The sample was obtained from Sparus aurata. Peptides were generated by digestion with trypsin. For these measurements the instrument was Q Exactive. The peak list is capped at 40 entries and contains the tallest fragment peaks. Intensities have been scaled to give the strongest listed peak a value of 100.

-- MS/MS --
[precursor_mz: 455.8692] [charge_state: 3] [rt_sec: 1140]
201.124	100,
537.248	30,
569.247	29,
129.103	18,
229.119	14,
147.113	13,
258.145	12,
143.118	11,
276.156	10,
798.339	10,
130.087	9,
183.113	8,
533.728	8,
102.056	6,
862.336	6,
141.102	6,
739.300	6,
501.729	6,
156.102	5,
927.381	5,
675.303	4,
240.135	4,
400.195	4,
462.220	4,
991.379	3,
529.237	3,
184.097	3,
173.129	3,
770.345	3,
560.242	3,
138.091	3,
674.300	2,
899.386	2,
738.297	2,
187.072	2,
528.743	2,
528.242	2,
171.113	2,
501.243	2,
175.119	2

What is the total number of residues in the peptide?
Peptide length = 12 residues.

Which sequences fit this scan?
DLAGRDEM[Oxidation]GEEK (99%)

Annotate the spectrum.
y1 147.113, y2 276.156, y4 462.220, y6 738.297, y9^2 533.728, y10^2 569.247, b2 229.119, y1-H2O 129.103, y1-NH3 130.087, y2-H2O 258.145, y6-CH4SO 674.300, y9-CH4SO^2 501.729, y10-CH4SO^2 537.248, y10-H2O^2 560.242, a2 201.124, internal GE 187.072, internal AGRD 400.195, imm(E) 102.056

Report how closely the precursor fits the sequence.
We calculate m/z 455.8699, so the error is -1.5 ppm.

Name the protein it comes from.
Myosin-9 (MYH9, A0A671YF00), residues 1584 to 1595.

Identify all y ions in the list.
y1, y2, y4, y6, y9 and y10.

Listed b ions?
b2.